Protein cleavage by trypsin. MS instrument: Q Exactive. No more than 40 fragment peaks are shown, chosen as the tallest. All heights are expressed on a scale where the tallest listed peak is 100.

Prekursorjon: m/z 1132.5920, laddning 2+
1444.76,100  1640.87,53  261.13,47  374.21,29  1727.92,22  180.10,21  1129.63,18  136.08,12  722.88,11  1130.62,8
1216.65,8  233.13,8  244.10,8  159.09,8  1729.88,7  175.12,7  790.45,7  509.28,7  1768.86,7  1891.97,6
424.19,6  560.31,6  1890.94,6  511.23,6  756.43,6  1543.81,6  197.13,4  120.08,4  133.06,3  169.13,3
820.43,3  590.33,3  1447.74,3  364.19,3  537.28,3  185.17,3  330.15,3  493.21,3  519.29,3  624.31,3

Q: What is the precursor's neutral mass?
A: The value is 2263.169 Da, the product of (m/z − 1.00728) and 2.

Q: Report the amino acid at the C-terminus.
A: R = arginine.

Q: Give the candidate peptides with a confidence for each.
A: IM[Oxidation]LYSPVPMSPLESLASSAVR
Confidence: very high

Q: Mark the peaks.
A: y14 = 1444.76, y16 = 1640.87, b2 = 261.13, b3 = 374.21, y17 = 1727.92, y11 = 1129.63, immonium Y = 136.08, y14^2+ = 722.88, y12 = 1216.65, a2 = 233.13, y1 = 175.12, y8 = 790.45, a4 = 509.28, internal M[Oxidation]LY = 424.19, b5-64 = 560.31, internal M[Oxidation]LYS = 511.23, b7-64 = 756.43, y15 = 1543.81, b2-64 = 197.13, b7 = 820.43, y6 = 590.33, internal LYS = 364.19, b4 = 537.28, y5 = 519.29, b5 = 624.31

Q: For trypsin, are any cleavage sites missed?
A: No missed sites.

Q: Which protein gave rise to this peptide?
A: Pyruvate kinase (AXX17_At5g55530, A0A178UH02), residues 356 to 376.